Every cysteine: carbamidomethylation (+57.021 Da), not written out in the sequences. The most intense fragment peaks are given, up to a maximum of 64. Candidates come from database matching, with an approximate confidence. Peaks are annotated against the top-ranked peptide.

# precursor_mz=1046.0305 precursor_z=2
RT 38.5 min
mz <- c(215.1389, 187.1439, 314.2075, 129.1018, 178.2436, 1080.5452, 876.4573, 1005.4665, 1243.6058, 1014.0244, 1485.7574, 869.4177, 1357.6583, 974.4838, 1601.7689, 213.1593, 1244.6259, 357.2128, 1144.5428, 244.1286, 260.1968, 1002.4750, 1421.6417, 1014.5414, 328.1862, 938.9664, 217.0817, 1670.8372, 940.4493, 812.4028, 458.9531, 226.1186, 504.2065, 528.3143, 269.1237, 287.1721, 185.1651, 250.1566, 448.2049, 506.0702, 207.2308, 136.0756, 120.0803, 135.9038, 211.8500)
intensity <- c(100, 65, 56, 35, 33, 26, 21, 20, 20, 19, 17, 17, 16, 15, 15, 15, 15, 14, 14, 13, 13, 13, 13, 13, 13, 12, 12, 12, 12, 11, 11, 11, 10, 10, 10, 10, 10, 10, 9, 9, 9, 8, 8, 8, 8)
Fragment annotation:
| m/z | ion |
|---|---|
| 120.0803 | imm F |
| 129.1018 | y1-H2O+ |
| 136.0756 | imm Y |
| 185.1651 | int. IV-CO |
| 187.1439 | a2+ |
| 213.1593 | int. IV |
| 215.1389 | b2+ |
| 244.1286 | int. DK |
| 260.1968 | y2+ |
| 314.2075 | b3+ |
| 328.1862 | int. VLD |
| 357.2128 | int. LDK |
| 528.3143 | y5-CH4SO+ |
| 812.4028 | y7+ |
| 869.4177 | y8+ |
| 876.4573 | y9-CH4SO+ |
| 938.9664 | y17++ |
| 940.4493 | y9+ |
| 1080.5452 | y11-CH4SO+ |
| 1144.5428 | y11+ |
| 1243.6058 | y12-CH4SO+ |
| 1357.6583 | y13-CH4SO+ |
| 1421.6417 | y13+ |
| 1485.7574 | y14-CH4SO+ |
Top hit: TIVLDKNYGFAGGYNM(+15.99)ALK, 90%
Formula: C95H147N23O28S | Intensity explained: 67% | Backbone bonds with an ion: 8 of 18 | Order not fixed by the main ion series: T1-I2, L4-K6, N7-Y8, G9-F10, G13-A17, L18-K19

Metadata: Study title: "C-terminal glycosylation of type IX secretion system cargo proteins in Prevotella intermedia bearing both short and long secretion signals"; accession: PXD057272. The origin of the sample is Prevotella intermedia ATCC 25611 = DSM 20706. The proteins underwent trypsin digestion. Source instrument: Orbitrap Fusion Lumos.